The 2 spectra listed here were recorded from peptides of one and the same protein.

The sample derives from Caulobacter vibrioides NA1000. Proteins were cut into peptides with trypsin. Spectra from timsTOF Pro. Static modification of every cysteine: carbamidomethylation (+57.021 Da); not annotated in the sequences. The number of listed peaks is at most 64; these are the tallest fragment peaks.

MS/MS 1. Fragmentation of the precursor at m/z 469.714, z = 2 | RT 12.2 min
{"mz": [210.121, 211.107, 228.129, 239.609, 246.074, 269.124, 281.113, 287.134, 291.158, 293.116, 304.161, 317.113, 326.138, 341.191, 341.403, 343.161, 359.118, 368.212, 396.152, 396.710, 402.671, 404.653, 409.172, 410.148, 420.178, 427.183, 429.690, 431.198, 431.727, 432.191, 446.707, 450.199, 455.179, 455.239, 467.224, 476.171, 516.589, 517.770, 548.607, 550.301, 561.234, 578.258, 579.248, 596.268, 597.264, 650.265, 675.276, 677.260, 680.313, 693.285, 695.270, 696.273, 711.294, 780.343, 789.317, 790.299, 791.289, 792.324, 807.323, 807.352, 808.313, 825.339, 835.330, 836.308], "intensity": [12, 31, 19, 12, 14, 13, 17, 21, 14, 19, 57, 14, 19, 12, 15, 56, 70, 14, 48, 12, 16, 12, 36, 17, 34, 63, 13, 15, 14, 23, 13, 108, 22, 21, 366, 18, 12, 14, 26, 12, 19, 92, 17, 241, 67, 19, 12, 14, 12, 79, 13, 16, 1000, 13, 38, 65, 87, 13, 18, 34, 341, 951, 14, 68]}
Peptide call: LNDEYER
Confidence: 99%
Fragment matches:
304.161	y2
467.224	y3
596.268	y4
711.294	y5
825.339	y6
343.161	b3
287.134	y2-NH3
450.199	y3-NH3
578.258	y4-H2O
693.285	y5-H2O
807.323	y6-H2O
808.313	y6-NH3
210.121	b2-H2O
211.107	b2-NH3
326.138	b3-NH3
455.179	b4-NH3
359.118	int(NDE)

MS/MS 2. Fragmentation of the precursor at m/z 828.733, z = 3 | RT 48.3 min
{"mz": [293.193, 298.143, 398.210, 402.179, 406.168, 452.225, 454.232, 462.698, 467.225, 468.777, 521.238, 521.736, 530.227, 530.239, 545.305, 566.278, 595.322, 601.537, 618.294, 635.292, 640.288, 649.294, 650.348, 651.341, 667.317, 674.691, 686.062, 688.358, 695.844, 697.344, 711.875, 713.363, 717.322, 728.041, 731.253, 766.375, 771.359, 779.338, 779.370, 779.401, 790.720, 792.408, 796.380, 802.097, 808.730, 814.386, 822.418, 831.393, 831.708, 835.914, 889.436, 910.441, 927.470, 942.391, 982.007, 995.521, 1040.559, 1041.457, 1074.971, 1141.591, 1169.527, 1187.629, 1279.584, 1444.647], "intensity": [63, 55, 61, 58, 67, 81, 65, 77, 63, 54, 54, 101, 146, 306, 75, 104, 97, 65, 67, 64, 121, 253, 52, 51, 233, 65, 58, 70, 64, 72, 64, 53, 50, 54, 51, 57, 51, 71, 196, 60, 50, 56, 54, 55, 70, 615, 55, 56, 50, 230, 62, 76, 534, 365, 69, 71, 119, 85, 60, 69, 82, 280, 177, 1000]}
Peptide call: HYTGAPAEDVQQFILFTNYNR
Confidence: 99%
Fragment matches:
452.225	y3
566.278	y4
667.317	y5
814.386	y6
927.470	y7
1040.559	y8
1187.629	y9
402.179	b3
530.239	b5
942.391	b9
1041.457	b10
521.238	b10^2
1169.527	b11
649.294	b12^2
1444.647	b13
779.370	b14^2
835.914	b15^2
796.380	y6-H2O
910.441	y7-NH3
713.363	y11-H2O^2
462.698	b9-H2O^2
1279.584	b12-H2O
640.288	b12-H2O^2
298.143	int(PAE)

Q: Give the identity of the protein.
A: AMP nucleosidase (amn, A0A0H3C461).

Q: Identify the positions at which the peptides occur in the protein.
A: LNDEYER (14-20), HYTGAPAEDVQQFILFTNYNR (188-208).

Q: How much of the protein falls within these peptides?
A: Of the 484 residues in the protein, the peptides cover 28, or 6%.